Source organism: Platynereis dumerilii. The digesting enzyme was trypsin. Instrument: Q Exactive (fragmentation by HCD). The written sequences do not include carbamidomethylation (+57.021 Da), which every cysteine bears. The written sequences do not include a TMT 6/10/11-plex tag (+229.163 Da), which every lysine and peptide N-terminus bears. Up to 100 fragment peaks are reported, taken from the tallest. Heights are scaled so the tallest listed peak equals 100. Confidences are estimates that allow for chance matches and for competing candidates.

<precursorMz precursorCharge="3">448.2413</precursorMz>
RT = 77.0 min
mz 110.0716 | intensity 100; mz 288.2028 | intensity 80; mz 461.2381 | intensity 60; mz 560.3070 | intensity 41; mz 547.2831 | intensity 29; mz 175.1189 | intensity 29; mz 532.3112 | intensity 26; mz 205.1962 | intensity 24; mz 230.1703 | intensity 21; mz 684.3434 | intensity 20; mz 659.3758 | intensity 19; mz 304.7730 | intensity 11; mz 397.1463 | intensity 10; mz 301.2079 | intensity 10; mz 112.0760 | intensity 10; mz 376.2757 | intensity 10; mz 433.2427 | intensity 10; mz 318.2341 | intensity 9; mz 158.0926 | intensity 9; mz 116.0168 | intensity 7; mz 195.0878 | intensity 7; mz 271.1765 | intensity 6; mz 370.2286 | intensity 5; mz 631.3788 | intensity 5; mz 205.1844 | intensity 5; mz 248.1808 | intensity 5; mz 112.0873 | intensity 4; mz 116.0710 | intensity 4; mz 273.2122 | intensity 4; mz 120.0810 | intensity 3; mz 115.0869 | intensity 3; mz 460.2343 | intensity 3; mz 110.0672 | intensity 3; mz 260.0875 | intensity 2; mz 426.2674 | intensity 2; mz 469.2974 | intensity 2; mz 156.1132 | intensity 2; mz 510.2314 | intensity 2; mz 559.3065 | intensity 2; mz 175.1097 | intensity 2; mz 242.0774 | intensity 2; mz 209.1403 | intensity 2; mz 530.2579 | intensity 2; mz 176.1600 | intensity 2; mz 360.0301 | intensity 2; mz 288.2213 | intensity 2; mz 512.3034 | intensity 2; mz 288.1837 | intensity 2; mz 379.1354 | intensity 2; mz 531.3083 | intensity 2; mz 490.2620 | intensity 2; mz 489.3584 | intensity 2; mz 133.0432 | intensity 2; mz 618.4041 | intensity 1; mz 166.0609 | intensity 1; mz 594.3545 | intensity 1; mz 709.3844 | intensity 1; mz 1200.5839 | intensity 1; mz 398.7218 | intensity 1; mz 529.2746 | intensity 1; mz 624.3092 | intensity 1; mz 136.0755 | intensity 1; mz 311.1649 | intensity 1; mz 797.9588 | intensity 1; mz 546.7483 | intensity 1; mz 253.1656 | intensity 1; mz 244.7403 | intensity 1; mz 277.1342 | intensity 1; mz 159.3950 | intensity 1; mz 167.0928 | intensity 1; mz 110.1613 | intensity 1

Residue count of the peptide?
Residues: 10.

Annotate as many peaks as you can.
175.1189 = y1, 288.2028 = y2, 490.2620 = y4, 547.2831 = y5, 684.3434 = y6, 301.2079 = b1, 461.2381 = b2, 560.3070 = b3, 659.3758 = b4, 398.7218 = b5(2+), 158.0926 = y1-NH3, 271.1765 = y2-NH3, 529.2746 = y5-H2O, 530.2579 = y5-NH3, 273.2122 = a1, 433.2427 = a2, 532.3112 = a3, 631.3788 = a4, 167.0928 = internal-HG-CO, 195.0878 = internal-HG, 242.0774 = internal-GSD-H2O, 260.0875 = internal-GSD, 397.1463 = internal-HGSD, 110.0716 = imm(H), 112.0873 = imm(R-NH3), 133.0432 = imm(C(cam)), 230.1703 = whole tag

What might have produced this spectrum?
ACVVHGSDLR [0.99]

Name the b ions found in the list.
b1, b2, b3, b4 and b5.